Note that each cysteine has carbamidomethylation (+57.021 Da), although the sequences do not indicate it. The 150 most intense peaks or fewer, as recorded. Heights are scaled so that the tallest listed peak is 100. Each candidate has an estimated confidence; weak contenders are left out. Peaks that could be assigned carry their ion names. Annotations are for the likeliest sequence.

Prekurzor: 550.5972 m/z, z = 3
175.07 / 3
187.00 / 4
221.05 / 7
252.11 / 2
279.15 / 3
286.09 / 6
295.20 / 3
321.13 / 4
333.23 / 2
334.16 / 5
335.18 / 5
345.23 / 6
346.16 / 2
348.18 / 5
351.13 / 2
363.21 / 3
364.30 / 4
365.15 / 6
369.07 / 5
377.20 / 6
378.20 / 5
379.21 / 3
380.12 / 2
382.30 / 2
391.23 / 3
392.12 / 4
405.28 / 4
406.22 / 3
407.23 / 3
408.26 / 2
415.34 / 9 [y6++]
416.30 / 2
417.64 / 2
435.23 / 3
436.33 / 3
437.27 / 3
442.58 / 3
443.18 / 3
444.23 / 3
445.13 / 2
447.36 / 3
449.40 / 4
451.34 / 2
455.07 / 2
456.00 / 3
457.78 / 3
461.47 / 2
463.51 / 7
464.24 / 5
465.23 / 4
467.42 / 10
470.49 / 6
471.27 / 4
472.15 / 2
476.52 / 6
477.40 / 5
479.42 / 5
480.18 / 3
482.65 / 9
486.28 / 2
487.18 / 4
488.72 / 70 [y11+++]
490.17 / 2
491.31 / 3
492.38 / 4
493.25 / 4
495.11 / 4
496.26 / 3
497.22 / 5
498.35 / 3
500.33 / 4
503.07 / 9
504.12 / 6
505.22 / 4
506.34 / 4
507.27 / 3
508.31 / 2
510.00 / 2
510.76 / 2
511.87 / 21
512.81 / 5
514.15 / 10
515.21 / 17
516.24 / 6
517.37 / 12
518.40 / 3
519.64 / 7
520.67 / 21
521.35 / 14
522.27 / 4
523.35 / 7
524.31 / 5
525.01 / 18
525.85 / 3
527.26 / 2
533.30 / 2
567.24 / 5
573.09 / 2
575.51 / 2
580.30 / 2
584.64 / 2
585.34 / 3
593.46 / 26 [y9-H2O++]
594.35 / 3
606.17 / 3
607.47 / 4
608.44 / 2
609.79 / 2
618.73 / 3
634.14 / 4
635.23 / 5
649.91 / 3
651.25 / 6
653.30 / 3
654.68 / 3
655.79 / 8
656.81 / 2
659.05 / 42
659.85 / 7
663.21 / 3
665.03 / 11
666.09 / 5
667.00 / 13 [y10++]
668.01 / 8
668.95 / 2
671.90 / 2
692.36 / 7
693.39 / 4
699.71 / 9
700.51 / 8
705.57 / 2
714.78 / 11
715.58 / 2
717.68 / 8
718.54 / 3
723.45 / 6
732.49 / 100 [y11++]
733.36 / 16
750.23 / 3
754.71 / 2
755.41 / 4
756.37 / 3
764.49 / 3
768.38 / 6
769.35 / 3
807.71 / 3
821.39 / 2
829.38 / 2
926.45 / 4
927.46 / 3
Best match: DAMENEMRTQLRR (likely) / GEM(+15.99)MDLQHGSLFLR (unlikely)
The evidence is split between these peptides.

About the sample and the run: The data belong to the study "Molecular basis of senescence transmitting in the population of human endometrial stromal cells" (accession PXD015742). The sample was prepared from Homo sapiens. The digestion used trypsin. The peptides were measured on LTQ Orbitrap Velos. Fragment masses are of low resolution, good to about 0.5 m/z.